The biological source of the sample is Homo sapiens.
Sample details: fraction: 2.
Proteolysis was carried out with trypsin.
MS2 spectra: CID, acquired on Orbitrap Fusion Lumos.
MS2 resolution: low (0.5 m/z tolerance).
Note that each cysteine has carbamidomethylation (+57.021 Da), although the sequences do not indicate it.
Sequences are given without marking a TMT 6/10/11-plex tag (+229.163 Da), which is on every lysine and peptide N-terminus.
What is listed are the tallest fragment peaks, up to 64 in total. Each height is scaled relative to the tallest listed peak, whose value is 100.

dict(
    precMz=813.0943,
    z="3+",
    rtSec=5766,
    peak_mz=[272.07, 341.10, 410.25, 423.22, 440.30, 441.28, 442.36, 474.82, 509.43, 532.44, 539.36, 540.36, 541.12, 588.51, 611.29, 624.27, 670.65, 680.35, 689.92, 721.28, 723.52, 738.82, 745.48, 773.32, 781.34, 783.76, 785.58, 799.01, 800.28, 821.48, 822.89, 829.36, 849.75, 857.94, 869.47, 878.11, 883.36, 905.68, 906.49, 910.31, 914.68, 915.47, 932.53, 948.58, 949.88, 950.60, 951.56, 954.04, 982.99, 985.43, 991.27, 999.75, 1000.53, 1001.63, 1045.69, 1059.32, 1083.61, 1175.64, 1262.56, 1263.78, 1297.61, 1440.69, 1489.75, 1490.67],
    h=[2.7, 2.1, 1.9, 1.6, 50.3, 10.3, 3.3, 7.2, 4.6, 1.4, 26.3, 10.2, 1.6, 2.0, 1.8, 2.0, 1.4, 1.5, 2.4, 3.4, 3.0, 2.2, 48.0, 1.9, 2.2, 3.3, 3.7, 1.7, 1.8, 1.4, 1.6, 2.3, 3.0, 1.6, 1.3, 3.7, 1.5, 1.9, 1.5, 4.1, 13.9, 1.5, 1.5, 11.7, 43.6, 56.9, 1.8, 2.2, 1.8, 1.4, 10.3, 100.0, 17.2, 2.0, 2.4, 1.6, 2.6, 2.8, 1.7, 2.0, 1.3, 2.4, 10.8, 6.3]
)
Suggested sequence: MVAADNQDTSNLPQLAVPAPR
Conf.: 90%
Lower-ranked matches: none found
Chemical formula: C101[13C]4H174N29[15N]O34S
Theoretical neutral mass: 2436.2634 Da
Precursor mass error: -1.0 ppm
Matched intensity: 66%
Bonds covered: 7 of 20
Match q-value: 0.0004
Protein match: Ankyrin repeat and KH domain-containing protein 1 (ANKHD1, Q8IWZ3)
Precursor neutral mass: 2436.261 Da
Assigned peaks: y2 272.07, y4 440.30, y4 M+1 441.28, y9^2 474.82, y5 539.36, y5 M+1 540.36, y7 723.52, b12^2 745.48, b15^2 914.68, y9 948.58, b16^2 949.88, y18^2 954.04, b17^2 999.75, b19^2 1083.61, b12 1489.75, b12 M+1 1490.67